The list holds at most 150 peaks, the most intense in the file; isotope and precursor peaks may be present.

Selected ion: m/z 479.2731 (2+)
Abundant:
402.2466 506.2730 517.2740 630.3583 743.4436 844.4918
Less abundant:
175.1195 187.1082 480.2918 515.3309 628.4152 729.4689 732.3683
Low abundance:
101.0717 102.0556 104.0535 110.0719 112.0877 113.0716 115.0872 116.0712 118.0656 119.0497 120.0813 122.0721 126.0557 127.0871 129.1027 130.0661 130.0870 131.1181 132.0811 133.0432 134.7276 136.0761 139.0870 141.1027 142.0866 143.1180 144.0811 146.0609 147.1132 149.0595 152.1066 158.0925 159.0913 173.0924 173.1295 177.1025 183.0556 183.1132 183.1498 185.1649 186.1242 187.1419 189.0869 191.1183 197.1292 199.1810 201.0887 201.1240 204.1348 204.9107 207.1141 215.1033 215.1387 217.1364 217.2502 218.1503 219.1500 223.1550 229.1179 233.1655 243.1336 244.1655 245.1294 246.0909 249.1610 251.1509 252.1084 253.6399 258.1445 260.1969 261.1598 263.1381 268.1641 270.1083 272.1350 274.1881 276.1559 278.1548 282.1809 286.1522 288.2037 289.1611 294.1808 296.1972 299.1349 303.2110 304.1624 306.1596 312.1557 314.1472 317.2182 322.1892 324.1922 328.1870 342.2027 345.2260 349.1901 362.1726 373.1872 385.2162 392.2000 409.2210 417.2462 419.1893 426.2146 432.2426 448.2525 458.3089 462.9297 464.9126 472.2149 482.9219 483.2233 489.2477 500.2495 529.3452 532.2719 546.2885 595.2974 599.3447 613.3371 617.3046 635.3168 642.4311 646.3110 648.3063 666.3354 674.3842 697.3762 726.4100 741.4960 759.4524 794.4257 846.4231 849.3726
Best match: DVLLDLNR
Reliability: 99%
PTMs: none
Monoisotopic mass: 956.5291 Da
Intensity explained: 46%
Bond coverage: 6 of 7
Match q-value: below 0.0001
Observed mass: 956.532 Da
Order not fixed by the main ion series: D1-V2
Interpreted peaks:
- 175.1195: y1 +R
- 289.1611: y2 +N
- 402.2466: y3 +L
- 517.2740: y4 +D
- 630.3583: y5 +L
- 743.4436: y6 +L
- 215.1033: b2 +DV
- 328.1870: b3 +L
- 158.0925: y1-NH3
- 272.1350: y2-NH3
- 385.2162: y3-NH3
- 500.2495: y4-NH3
- 613.3371: y5-NH3
- 726.4100: y6-NH3
- 187.1082: a2
- 201.1240: LD-CO internal
- 229.1179: LD internal
- 342.2027: LLD internal
- 112.0877: imm(R-NH3)

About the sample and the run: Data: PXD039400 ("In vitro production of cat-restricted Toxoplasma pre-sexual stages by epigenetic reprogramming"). Species listed for the study: Homo sapiens and Toxoplasma gondii RH. Protease used: trypsin. Measurements were performed with Q Exactive HF as the instrument.